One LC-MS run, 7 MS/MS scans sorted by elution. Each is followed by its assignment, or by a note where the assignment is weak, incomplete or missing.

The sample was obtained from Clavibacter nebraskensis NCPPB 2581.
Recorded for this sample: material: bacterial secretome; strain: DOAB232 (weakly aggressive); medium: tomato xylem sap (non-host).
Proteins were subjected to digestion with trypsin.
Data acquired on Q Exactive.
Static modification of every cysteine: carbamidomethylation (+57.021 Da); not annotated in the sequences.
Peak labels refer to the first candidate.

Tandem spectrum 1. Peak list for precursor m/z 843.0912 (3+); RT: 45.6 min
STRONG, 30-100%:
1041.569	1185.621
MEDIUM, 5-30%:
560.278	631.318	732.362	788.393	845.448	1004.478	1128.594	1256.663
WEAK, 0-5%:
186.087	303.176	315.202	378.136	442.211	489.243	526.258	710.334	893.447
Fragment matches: 303.176: y2; 489.243: y4; 560.278: y5; 631.318: y6; 732.362: y7; 845.448: y8; 1041.569: y10; 1128.594: y11; 1185.621: y12; 1256.663: y13; 526.258: b6-H2O; 186.087: GQ internal; 442.211: LPCA internal
Putative peptide: GGQTSLPCALGTGAAGSPVLTAAGEQR - 90%
Error: +0.8 ppm

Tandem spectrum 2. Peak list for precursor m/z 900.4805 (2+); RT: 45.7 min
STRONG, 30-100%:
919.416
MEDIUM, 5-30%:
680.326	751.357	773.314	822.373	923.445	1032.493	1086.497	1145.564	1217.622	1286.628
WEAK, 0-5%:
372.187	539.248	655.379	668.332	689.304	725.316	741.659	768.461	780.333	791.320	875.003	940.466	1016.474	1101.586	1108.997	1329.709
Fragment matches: 539.248: y5; 725.316: y7; 822.373: y8; 919.416: y9; 1032.493: y10; 1329.709: y13; 372.187: b4; 655.379: b7; 768.461: b8
Putative peptide: VGSQVIAIIPPADGYGDK - 90%
Error: -0.0 ppm

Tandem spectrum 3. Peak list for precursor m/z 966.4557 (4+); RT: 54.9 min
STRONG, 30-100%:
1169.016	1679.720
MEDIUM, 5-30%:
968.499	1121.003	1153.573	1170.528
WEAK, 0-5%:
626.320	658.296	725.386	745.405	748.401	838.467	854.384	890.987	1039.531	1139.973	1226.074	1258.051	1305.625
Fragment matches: 854.384: y6; 1679.720: y14; 1169.016: y19++; 725.386: b7; 838.467: b8; 1153.573: b11; 658.296: PPYYH internal
Putative peptide: VPITDAQLEADPYLPPYYHPGQDDEAIQYMQER - 60%

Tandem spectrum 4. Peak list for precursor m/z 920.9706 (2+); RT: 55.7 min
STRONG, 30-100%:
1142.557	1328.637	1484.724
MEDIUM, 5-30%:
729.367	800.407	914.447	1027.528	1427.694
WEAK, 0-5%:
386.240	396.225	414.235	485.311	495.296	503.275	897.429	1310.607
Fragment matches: 503.275: y4; 729.367: y6; 800.407: y7; 914.447: y8; 1027.528: y9; 1142.557: y10; 1328.637: y11; 1427.694: y12; 1484.724: y13; 414.235: b5; 897.429: y8-NH3; 396.225: b5-H2O; 495.296: b6-H2O; 386.240: a5
Putative peptide: VTGVGVWDINAPEWAAR - 99%
Error: -0.1 ppm

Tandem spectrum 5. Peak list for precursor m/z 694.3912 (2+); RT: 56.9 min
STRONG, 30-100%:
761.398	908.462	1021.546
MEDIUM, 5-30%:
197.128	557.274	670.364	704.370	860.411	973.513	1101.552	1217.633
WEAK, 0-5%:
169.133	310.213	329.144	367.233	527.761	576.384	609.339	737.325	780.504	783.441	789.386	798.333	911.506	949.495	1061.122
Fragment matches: 704.370: y6; 761.398: y7; 908.462: y8; 1021.546: y9; 609.339: y11++; 367.233: b4; 169.133: PV-CO internal; 197.128: PV internal; 310.213: IPV internal
Putative peptide: GIPVIFGPMITSR - 90%
Error: -1.1 ppm

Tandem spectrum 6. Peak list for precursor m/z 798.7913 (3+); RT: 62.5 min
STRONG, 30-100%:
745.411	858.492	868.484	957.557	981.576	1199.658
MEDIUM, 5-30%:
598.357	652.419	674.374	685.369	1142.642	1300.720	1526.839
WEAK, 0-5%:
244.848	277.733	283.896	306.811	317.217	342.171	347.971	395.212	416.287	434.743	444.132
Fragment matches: 317.217: y3; 416.287: y4; 674.374: y6; 745.411: y7; 858.492: y8; 957.557: y9; 1142.642: y11; 1199.658: y12; 1300.720: y13; 868.484: b8; 434.743: b8++; 981.576: b9; 598.357: b11++
Putative peptide: KAQLQDIAILTGGQVIAEEVGLK - 99%
Error: -0.4 ppm

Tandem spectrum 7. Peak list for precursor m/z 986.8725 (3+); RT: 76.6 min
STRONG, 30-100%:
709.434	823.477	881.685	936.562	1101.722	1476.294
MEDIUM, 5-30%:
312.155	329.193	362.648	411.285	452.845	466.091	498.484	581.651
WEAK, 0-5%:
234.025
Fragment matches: 329.193: y3; 709.434: y7; 823.477: y8; 936.562: y9; 312.155: PVD internal
Putative peptide: ILPVEDMPFLADGTPVDVILNPLGIPGR - 60%